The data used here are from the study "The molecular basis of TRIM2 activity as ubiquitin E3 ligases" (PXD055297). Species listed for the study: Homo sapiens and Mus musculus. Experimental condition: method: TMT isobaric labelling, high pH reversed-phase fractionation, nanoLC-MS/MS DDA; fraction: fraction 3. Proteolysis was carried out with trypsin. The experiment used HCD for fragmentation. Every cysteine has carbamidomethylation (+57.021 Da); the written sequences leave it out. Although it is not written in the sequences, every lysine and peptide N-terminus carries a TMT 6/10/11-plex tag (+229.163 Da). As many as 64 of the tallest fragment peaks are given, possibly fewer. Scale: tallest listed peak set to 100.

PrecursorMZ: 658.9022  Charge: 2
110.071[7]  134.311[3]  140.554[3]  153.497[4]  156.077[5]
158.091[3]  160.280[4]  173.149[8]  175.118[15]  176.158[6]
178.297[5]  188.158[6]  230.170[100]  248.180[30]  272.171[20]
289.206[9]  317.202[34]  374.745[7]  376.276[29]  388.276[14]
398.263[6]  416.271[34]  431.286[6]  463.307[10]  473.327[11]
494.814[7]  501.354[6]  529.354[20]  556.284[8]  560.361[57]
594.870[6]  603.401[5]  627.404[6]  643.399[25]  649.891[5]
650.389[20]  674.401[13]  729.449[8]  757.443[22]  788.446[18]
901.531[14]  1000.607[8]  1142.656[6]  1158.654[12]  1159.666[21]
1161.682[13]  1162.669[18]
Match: SVLNNPSK
Match probability: 99%
Modifications: only the fixed ones | Monoisotopic mass: 1315.7865 Da | Matched intensity: 65% | Bonds covered: 7 of 7 | Measured neutral mass: 1315.790 Da
Identified fragments: {"intact tag": 230.170, "a1": 289.206, "b1": 317.202, "y1": 376.276, "a2": 388.276, "b2-H2O": 398.263, "b2": 416.271, "y2": 463.307, "a3": 501.354, "b3": 529.354, "y3": 560.361, "b4": 643.399, "precursor-H2O^2+": 649.891, "precursor-NH3^2+": 650.389, "y4": 674.401, "a5": 729.449, "b5": 757.443, "y5": 788.446, "y6": 901.531, "y7": 1000.607}